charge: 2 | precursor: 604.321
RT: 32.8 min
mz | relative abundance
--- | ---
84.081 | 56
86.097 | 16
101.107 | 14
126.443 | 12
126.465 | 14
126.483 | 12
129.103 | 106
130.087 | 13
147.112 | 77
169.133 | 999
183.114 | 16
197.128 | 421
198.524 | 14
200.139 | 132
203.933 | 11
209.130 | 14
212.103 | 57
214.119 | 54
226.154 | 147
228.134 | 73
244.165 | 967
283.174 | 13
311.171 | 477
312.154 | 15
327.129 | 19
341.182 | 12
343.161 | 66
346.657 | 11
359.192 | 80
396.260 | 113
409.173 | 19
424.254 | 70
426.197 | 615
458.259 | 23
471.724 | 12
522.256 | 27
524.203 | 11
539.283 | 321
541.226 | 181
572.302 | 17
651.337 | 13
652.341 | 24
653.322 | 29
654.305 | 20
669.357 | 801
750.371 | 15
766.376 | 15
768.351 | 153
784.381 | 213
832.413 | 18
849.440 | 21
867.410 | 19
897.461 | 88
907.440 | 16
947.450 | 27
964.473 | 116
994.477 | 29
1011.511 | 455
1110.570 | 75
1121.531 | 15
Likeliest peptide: PVNIDPNVDPK [0.99]
Modifications: none
Monoisotopic mass: 1206.6245 Da
Matched intensity: 92%
Cleavages seen: 10 of 10
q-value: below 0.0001
Protein's organism: Sordaria macrospora
Measured neutral mass: 1206.627 Da
Peptide ends: one end was not made by the enzyme
Residues the ladder does not order: none
Peaks accounted for:
m/z 169.133: a_2
m/z 244.165: y_2
m/z 669.357: y_6
m/z 426.197: internal DPNV
m/z 311.171: b_3
m/z 1011.511: y_9
m/z 197.128: b_2
m/z 539.283: b_5
m/z 784.381: y_7
m/z 226.154: y_2-H2O
m/z 200.139: internal NI-CO
m/z 964.473: b_9
m/z 396.260: a_4
m/z 129.103: y_1-H2O
m/z 897.461: y_8
m/z 359.192: y_3
m/z 147.112: y_1
m/z 1110.570: y_10
m/z 228.134: internal NI
m/z 424.254: b_4
m/z 343.161: internal NID
m/z 212.103: internal PN
m/z 84.081: imm(K-NH3)
m/z 214.119: internal VN
m/z 994.477: y_9-NH3
m/z 522.256: b_5-NH3
m/z 947.450: b_9-NH3
m/z 458.259: y_4
m/z 849.440: b_8
m/z 327.129: internal DPN
m/z 832.413: b_8-NH3
m/z 572.302: y_5
m/z 86.097: imm(L/I)
m/z 312.154: internal VDP
m/z 750.371: b_7
m/z 766.376: y_7-H2O
m/z 101.107: imm(K)
m/z 130.087: y_1-NH3
m/z 283.174: a_3
m/z 651.337: y_6-H2O
m/z 341.182: y_3-H2O

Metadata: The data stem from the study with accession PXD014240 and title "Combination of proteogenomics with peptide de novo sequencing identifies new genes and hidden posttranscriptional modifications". The sample under study is from Sordaria macrospora. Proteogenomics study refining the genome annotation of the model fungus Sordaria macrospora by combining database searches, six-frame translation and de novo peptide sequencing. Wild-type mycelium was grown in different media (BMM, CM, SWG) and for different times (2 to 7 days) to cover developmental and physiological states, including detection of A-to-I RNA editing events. enzyme=trypsin.